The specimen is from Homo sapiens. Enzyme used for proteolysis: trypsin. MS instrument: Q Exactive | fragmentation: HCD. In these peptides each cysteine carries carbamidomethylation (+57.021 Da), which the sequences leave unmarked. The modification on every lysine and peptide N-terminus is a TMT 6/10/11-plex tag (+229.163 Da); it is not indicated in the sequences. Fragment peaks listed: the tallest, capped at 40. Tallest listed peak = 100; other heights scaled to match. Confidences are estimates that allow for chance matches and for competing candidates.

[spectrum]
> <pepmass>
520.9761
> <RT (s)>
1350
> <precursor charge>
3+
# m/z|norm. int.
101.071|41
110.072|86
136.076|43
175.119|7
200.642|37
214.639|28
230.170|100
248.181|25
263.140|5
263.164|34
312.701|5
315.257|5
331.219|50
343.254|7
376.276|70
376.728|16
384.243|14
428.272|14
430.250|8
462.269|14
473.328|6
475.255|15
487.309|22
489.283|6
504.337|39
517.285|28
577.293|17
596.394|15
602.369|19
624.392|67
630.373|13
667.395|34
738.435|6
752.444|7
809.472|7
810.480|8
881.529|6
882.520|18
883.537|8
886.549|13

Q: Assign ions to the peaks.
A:
376.276: y1
504.337: y2
667.395: y3
738.435: y4
809.472: y5
331.219: b1
428.272: b2
624.392: b4
752.444: b5
487.309: y2-NH3
596.394: a4
101.071: immonium Q
136.076: immonium Y
230.170: intact tag

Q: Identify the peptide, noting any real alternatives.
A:
1. TPPVQAAYQK, firm

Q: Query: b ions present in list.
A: b1, b2, b4 and b5.

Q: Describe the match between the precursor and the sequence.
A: We calculate m/z 520.9765, so the error is -0.8 ppm.

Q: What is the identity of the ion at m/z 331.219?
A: The ion at m/z 331.219 is b1, corresponding to the first residue (T), charge 1+.

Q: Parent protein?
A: Hemoglobin subunit beta (HBB, P68871), residues 124 to 133.